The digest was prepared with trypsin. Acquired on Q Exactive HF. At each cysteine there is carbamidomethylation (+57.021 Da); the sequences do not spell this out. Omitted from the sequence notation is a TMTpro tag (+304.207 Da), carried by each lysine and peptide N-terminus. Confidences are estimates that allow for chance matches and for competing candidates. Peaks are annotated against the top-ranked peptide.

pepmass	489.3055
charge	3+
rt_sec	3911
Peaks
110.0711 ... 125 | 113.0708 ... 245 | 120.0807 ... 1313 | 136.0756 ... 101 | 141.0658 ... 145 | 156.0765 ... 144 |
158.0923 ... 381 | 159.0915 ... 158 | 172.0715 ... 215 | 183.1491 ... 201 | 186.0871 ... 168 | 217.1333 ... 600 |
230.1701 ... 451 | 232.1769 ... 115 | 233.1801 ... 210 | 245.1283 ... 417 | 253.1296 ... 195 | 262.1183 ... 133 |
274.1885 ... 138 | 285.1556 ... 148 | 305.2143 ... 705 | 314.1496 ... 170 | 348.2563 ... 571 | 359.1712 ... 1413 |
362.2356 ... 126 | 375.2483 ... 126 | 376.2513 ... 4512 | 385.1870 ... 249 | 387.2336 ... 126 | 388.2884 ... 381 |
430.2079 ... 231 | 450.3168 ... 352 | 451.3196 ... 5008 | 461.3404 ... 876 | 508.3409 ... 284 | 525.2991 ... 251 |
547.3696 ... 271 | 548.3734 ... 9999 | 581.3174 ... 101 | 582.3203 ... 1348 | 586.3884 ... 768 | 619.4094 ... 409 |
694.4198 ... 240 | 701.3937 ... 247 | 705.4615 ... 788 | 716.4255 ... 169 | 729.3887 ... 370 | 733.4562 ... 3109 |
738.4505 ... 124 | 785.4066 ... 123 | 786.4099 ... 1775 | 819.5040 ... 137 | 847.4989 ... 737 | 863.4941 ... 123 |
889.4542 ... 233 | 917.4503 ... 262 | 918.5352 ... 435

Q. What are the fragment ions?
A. 120.0807 -> imm(F); 158.0923 -> internal NA-CO; 186.0871 -> internal NA; 217.1333 -> internal PF-CO; 245.1283 -> internal PF; 262.1183 -> internal FN; 305.2143 -> intact tag; 348.2563 -> a1+; 359.1712 -> internal PFN; 376.2513 -> b1+; 430.2079 -> internal PFNA; 451.3196 -> y1+; 461.3404 -> a2+; 548.3734 -> y2+; 586.3884 -> b3+; 619.4094 -> y3+; 705.4615 -> a4+; 716.4255 -> y4-NH3+; 733.4562 -> b4+; 819.5040 -> a5+; 847.4989 -> b5+; 863.4941 -> y5-NH3+; 918.5352 -> b6+

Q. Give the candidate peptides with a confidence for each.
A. ALPFNAPK
Certainty: 99%
Close rivals: none found
Looks chimeric with: GYGFGMVK [z=3] - 525.2991 -> b2+; 582.3203 -> b3+; 729.3887 -> b4+; 738.4505 -> y4+; 786.4099 -> b5+; 917.4503 -> b6+